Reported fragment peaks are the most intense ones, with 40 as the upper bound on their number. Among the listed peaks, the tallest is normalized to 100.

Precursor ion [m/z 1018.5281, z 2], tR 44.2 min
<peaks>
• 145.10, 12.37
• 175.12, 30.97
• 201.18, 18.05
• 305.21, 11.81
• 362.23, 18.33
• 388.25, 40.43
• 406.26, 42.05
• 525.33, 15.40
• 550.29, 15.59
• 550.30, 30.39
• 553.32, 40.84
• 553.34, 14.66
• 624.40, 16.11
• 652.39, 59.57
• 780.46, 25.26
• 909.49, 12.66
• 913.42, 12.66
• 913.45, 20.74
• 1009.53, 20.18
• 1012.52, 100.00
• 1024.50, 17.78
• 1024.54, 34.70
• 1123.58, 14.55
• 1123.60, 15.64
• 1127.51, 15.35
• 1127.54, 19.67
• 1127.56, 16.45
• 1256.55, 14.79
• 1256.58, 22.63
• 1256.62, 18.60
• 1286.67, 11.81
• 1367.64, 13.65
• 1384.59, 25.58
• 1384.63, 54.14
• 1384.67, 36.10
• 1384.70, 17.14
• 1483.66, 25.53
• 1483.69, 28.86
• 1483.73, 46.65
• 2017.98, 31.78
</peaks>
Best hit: (itraq8)-TFVQEDVYAEFVER
Reliability: 99%
Mods: an iTRAQ 8-plex tag on the N-terminus | Theoretical neutral mass: 2035.0205 Da | Matched intensity: 60% | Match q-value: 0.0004 | Protein: Aldehyde dehydrogenase domain-containing protein (ALDH2, A0ABI8ADG5) | Residues: 325-338 | Measured neutral mass: 2035.042 Da | Residues whose order the peaks leave open: A9-E10, F11-E13
Fragment annotation: y1 = 175.12 | y4 = 550.30 | y7 = 913.45 | y8 = 1012.52 | y9 = 1127.54 | y10 = 1256.58 | y11 = 1384.63 | y12 = 1483.69 | b1 = 406.26 | b2 = 553.32 | b3 = 652.39 | b4 = 780.46 | b5 = 909.49 | b6 = 1024.54 | b7 = 1123.60 | b8 = 1286.67 | y11-NH3 = 1367.64 | a2 = 525.33 | a3 = 624.40 | p-H2O++ = 1009.53 | tag ion = 305.21

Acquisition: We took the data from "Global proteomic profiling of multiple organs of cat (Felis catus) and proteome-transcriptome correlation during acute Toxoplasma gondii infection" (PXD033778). Sample from Felis catus. Sample details: time: 7 days post-infection. Enzymatic digestion was performed using trypsin. Which instrument? TripleTOF 5600.